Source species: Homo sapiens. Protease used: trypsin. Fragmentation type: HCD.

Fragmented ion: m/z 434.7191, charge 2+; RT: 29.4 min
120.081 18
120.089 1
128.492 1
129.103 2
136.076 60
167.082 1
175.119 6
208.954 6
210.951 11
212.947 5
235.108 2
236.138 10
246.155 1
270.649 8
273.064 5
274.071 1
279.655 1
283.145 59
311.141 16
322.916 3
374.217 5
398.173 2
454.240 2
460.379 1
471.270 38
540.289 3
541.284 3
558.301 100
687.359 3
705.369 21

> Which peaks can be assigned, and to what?
y1 +R	175.119
y2 +A	246.155
y3 +Q	374.217
y4 +P	471.270
y4^2	236.138
y5 +S	558.301
y5^2	279.655
y6 +F	705.369
b2 +YF	311.141
b3 +S	398.173
y4-NH3	454.240
y5-H2O	540.289
y5-H2O^2	270.649
y6-H2O	687.359
a2	283.145
internal FS	235.108
Imm-F	120.081
Imm-Y	136.076

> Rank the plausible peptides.
YFSPQAR
Estimated probability: 99%
Other candidates: nothing close

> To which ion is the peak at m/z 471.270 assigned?
That peak, m/z 471.270, is y4: the last 4 residues (PQAR), charge 1+.